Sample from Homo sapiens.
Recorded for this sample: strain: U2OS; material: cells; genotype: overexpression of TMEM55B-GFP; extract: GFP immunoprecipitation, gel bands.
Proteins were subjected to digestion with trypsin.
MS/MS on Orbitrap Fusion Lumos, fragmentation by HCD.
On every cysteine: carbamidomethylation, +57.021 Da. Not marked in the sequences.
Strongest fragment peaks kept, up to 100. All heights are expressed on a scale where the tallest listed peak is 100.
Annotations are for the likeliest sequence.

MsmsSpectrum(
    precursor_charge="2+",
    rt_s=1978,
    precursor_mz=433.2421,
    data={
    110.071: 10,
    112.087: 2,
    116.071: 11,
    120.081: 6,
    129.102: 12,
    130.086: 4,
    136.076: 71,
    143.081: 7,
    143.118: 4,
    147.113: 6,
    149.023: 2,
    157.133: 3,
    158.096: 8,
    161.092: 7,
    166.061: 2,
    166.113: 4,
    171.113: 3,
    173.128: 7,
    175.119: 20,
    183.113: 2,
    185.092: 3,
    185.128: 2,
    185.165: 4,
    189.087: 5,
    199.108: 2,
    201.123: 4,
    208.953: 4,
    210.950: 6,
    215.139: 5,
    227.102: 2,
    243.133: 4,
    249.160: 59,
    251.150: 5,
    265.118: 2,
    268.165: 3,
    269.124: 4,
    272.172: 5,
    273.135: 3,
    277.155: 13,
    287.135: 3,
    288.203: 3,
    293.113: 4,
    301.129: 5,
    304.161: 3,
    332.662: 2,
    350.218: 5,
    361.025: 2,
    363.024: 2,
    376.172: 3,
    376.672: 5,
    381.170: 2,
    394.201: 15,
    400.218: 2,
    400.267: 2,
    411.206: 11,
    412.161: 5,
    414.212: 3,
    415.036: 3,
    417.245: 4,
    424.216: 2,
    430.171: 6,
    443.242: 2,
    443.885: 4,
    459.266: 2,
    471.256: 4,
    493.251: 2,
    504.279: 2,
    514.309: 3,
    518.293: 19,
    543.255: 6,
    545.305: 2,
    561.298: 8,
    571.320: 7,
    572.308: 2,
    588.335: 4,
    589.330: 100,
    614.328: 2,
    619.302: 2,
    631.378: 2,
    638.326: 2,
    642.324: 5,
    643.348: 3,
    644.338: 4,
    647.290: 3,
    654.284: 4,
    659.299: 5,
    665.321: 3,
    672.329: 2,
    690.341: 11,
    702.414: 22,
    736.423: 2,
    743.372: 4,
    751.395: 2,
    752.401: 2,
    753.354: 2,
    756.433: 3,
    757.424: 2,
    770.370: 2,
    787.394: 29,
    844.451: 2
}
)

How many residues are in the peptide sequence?
7 residues.

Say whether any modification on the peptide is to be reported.
No, none.

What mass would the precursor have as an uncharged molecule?
Evaluating 2 × (m/z − 1.00728) gives 864.470 Da.

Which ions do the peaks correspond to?
175.119 -> y1 +R, 304.161 -> y2 +E, 417.245 -> y3 +L, 518.293 -> y4 +T, 589.330 -> y5 +A, 702.414 -> y6 +L, 277.155 -> b2 +YL, 287.135 -> y2-NH3, 400.218 -> y3-NH3, 571.320 -> y5-H2O, 572.308 -> y5-NH3, 249.160 -> a2, 157.133 -> int. LA-CO, 185.128 -> int. LA, 215.139 -> int. TL, 243.133 -> int. LE, 112.087 -> R-NH3 immonium, 136.076 -> Y immonium

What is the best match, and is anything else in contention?
#1 YLATLER [0.99]

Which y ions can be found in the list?
y1, y2, y3, y4, y5 and y6.